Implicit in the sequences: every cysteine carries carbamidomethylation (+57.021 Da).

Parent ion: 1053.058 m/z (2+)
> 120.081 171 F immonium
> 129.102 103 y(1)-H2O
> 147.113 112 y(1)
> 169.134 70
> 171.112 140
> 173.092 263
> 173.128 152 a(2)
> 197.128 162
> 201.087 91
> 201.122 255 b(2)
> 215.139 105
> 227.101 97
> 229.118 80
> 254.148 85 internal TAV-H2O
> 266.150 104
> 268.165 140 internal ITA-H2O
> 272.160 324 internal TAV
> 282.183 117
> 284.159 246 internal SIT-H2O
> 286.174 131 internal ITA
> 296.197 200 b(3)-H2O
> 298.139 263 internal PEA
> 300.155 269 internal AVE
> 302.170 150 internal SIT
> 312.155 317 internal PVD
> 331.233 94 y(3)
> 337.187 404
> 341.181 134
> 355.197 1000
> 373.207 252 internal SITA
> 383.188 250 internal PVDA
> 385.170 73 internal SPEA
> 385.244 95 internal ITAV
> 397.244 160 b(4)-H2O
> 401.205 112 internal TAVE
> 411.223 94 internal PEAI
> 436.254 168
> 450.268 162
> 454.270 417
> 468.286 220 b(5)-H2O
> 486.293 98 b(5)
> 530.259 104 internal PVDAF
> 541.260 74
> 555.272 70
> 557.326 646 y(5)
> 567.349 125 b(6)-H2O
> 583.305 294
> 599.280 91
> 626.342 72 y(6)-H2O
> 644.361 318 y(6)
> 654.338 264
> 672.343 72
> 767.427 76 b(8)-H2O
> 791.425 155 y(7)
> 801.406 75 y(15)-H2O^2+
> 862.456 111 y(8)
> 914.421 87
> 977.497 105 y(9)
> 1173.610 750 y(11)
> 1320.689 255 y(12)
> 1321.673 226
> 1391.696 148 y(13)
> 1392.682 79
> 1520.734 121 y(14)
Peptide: LSITAVEAFPVDAFSPEAIK, 0.99
Chemical formula: C98H153N21O30; Monoisotopic mass: 2104.1092 Da; Share of listed intensity explained: 61%; Source protein: ATP synthase subunit delta, mitochondrial (DASC09_038030, A0AAV5QQP6); Protein positions: 104-123; Observed mass: 2104.101 Da

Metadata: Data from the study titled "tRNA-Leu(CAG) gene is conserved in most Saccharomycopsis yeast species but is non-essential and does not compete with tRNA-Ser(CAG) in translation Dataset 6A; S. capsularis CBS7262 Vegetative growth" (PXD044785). Source organism: Saccharomycopsis capsularis. Conditions of this sample: strain: CBS7262; material: cells; time: vegetative growth, 3 days; medium: YPD agar. The digesting enzyme was trypsin. Which instrument and fragmentation? Q Exactive and HCD.